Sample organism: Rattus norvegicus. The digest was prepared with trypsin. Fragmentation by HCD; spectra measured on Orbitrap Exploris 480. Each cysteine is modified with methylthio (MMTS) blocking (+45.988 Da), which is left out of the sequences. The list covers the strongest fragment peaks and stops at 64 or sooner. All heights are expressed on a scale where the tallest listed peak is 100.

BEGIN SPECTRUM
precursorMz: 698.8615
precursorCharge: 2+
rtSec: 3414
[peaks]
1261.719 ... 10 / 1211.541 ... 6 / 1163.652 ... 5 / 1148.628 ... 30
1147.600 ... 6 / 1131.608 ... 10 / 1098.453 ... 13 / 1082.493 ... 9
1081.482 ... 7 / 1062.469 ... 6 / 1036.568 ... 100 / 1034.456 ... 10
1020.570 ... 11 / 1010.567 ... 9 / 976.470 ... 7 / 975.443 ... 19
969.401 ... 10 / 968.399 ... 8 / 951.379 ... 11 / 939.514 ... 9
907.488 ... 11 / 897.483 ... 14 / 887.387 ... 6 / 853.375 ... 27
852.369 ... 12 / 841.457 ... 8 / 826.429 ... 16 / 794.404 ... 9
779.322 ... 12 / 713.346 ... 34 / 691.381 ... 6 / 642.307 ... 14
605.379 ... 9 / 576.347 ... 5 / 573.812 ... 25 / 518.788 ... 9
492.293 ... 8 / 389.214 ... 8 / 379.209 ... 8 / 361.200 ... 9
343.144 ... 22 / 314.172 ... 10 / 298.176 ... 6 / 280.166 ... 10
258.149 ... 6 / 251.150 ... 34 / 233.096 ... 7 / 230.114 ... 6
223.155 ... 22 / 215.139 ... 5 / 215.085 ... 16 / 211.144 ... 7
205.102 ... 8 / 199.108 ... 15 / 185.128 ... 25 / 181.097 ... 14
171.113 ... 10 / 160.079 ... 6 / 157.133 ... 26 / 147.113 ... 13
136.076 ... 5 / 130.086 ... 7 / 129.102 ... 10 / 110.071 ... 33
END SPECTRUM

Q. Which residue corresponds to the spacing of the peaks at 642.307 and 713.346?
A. With a residue mass of 71.037, alanine (A) matches the gap of 71.039.

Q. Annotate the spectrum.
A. y1 +K (147.113), y6 (642.307), y7 +A (713.346), y8 +I (826.429), y9 +L (939.514), y10 +P (1036.568), y10++ (518.788), b2 +MT (233.096), y1-H2O (129.102), y1-NH3 (130.086), y11-NH3 (1147.600), y11-H2O++ (573.812), b2-H2O (215.085), b3-H2O (343.144), a2 (205.102), immonium Y (136.076)

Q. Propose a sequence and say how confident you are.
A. MTQPLIASYSASK [very strong]

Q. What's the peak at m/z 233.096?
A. Identity of m/z 233.096: b2 - the first 2 residues (MT), charge 1+.